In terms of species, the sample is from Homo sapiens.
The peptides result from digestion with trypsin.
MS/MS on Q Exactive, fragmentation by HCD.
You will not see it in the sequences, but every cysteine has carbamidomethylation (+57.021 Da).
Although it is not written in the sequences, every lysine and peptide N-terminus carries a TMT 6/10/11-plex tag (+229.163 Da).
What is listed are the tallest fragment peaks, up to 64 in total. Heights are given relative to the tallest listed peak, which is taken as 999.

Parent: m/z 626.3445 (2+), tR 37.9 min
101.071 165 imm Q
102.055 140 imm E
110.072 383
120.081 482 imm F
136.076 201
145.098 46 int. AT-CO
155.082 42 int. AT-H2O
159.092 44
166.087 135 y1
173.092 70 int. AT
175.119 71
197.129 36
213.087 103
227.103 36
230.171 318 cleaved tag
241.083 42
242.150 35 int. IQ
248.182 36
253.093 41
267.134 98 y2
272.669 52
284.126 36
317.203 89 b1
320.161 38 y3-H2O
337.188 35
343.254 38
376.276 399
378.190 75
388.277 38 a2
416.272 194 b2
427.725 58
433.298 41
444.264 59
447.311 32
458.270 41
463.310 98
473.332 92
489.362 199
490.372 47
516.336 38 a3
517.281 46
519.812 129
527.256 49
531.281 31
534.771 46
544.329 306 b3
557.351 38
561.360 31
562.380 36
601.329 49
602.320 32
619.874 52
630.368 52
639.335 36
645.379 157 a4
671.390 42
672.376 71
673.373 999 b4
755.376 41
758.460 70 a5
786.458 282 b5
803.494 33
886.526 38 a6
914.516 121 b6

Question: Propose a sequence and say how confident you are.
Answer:
1) SVQEIQATF	99%

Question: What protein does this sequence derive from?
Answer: Alpha-1-acid glycoprotein 2 (ORM2, P19652), residues 58 to 66; the same sequence is also encoded elsewhere (other genes: 1).

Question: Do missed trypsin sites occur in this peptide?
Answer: Missed cleavages: none.

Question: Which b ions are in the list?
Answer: b1, b2, b3, b4, b5 and b6.

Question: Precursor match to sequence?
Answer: The theoretical m/z is 626.3428, which gives an error of +2.8 ppm.